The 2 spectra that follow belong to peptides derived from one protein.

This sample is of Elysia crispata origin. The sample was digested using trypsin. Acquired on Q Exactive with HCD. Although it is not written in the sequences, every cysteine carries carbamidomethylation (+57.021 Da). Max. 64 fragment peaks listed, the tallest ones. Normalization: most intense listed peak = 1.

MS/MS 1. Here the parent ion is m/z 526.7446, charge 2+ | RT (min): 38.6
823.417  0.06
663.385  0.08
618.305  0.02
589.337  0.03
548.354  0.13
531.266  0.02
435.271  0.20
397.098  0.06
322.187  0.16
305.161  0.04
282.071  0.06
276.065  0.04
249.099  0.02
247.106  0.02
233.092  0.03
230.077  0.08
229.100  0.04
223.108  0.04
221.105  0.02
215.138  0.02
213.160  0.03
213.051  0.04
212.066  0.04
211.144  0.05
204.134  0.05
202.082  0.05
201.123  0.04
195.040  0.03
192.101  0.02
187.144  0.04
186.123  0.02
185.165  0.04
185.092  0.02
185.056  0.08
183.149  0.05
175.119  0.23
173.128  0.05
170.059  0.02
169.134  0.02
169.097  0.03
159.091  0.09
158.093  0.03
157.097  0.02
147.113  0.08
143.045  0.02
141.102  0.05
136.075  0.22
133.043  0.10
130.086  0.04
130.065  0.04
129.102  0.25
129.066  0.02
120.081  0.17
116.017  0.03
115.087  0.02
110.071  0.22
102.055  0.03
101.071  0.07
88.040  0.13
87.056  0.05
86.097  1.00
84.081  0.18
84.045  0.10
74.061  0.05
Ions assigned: 175.119 (y1); 322.187 (y2); 435.271 (y3); 548.354 (y4); 663.385 (y5); 823.417 (y6); 230.077 (b2); 158.093 (y1-NH3); 305.161 (y2-NH3); 212.066 (b2-H2O); 213.051 (b2-NH3); 88.040 (a1); 202.082 (a2); 276.065 (int(CD)); 86.097 (imm L/I); 87.056 (imm N); 120.081 (imm F); 133.043 (imm C(cam))
Sequences that fit:
1. DNCDIIFR (99%)

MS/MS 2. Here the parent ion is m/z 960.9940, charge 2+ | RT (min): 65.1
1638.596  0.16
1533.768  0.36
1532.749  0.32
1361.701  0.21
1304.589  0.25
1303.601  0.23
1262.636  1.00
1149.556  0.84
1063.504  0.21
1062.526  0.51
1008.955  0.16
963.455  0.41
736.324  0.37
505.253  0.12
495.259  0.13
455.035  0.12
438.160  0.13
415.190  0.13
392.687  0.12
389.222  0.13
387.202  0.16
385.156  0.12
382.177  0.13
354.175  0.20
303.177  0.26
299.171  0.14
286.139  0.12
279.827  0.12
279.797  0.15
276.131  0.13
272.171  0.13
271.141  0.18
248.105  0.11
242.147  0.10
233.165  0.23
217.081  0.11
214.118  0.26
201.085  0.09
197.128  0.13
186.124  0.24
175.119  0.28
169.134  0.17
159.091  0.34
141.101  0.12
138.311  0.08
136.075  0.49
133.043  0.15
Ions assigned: 175.119 (y1); 505.253 (y4); 736.324 (y6); 963.455 (y8); 1062.526 (y9); 1149.556 (y10); 1262.636 (y11); 1361.701 (y12); 1532.749 (y14); 389.222 (b3); 233.165 (a2); 186.124 (int(NV-CO)); 214.118 (int(NV)); 271.141 (int(GNV)); 299.171 (int(NLA)); 133.043 (imm C(cam))
Sequences that fit:
1. LFQGNVLSVNLACCGIR (99%)

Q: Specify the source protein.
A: Uncharacterized protein (RRG08_013977, A0AAE1DAE7).

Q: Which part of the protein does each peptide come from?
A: DNCDIIFR (299-306), LFQGNVLSVNLACCGIR (307-323).

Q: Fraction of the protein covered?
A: Residues covered: 25; residues in the protein: 507; coverage: 5%.